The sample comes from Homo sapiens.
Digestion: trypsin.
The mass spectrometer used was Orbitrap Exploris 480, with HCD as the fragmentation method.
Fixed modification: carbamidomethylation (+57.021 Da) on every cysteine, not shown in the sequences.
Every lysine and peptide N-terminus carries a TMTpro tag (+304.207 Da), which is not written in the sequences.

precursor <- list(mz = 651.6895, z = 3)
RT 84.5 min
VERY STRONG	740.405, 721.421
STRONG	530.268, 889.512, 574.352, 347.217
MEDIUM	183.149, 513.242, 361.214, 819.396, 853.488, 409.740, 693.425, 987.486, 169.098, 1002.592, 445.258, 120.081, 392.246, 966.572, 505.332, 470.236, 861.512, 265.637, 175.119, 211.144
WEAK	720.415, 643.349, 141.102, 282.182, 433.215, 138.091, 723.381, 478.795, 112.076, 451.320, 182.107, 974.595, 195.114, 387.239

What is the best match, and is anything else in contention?
1. SIS(ph)FPALLPIPGSNR 99%

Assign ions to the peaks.
175.119 (y_1), 433.215 (y_4), 530.268 (y_5), 265.637 (y_5^2+), 643.349 (y_6), 740.405 (y_7), 853.488 (y_8), 966.572 (y_9), 392.246 (b_1), 505.332 (b_2), 819.396 (b_4), 987.486 (b_6), 513.242 (y_5-NH3), 723.381 (y_7-NH3), 574.352 (b_3-H3PO4), 721.421 (b_4-H3PO4), 889.512 (b_6-H3PO4), 1002.592 (b_7-H3PO4), 141.102 (internal-PA-CO), 169.098 (internal-PA), 183.149 (internal-LP-CO), 211.144 (internal-LP), 282.182 (internal-PAL), 120.081 (immonium F)

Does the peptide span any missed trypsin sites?
The peptide contains none.